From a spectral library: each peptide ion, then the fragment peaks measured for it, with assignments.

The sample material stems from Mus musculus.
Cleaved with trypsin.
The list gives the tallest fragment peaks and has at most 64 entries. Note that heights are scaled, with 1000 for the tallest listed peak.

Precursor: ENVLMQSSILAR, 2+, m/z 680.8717
227.272|55
245.136|187
298.158|354
298.182|13
343.158|123 <b_3>
359.236|281 <y_3>
388.740|73
415.197|259
451.268|188
455.225|182
471.747|97
472.318|155 <y_4>
486.246|88
486.311|133
511.270|158
524.323|95
528.818|20
542.262|114
559.351|426 <y_5>
575.700|81
587.284|114 <b_5>
600.342|115
625.301|71
646.391|893 <y_6>
672.343|148 <precursor-NH3^2+>
672.371|17
683.031|73
686.245|155
756.419|148
756.441|119 <y_7-H2O>
757.412|298 <y_7-NH3>
757.448|173
774.445|716 <y_7>
775.438|1000
775.464|39
788.437|131
796.413|75
802.510|89
865.387|91
870.430|75
887.458|181 <y_8-H2O>
888.475|158 <y_8-NH3>
905.424|166
905.477|673
905.493|691 <y_8>
908.062|47
929.504|149
929.537|18
946.472|66
959.480|90
970.801|68
979.552|71
984.480|129 <b_9-H2O>
988.563|64
1018.561|496 <y_9>
1028.562|91
1029.551|89
1029.591|156
1117.646|91 <y_10>
1127.617|103
1188.072|185
Estimated confidence: 0.90

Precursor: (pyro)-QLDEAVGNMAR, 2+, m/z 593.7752
245.082|191
256.091|146
287.749|129
340.155|239 <b_3>
389.774|63
396.222|161
441.215|134
450.270|117
451.186|328 <b_4-H2O>
469.190|78 <b_4>
481.738|29
482.865|34
491.238|124 <y_4>
493.506|71
498.737|81
506.299|118
521.268|103
523.217|132
523.246|46
548.227|197
548.261|715 <y_5>
586.279|104
629.321|134
631.305|89
638.954|120
640.217|13
647.327|1000 <y_6>
647.351|99
668.120|113
681.227|84
718.366|354 <y_7>
743.371|238
811.444|80
813.393|80
829.402|88 <y_8-H2O>
847.401|145 <y_8>
852.222|41
882.733|64
962.440|195 <y_9>
1027.501|78
Estimated confidence: 0.99

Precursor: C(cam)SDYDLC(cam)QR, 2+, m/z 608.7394
201.126|92
220.072|121 <a_2>
225.138|135
248.069|105 <b_2>
333.543|112
345.088|112 <b_3-H2O>
363.099|194 <b_3>
372.628|82
388.185|123
389.147|110 <int(DLC(cam))>
397.123|124
422.116|80
427.126|84
463.204|374 <y_3>
473.193|93
485.711|100
498.169|212
500.264|99
508.148|139 <b_4-H2O>
509.281|82
514.641|81
515.773|140
530.229|112
536.760|93
564.311|91
569.194|102
572.341|99
575.250|146
576.291|342 <y_4>
577.767|119
579.152|100
583.275|80
587.731|107
592.292|113
599.763|89
618.185|96
624.164|212
626.331|112
668.231|89
669.291|80
674.287|121 <y_5-NH3>
683.370|86
691.303|784
691.319|908 <y_5>
701.312|84
713.355|84
732.339|91
736.386|121
766.189|78
790.336|84
811.310|90
815.424|89
821.412|131
822.311|82
847.424|90
854.380|1000 <y_6>
892.341|110
904.450|97
908.345|102
969.409|768 <y_7>
970.299|81
1038.420|234 <y_8-H2O>
1056.425|287
1198.462|401
Estimated confidence: 0.99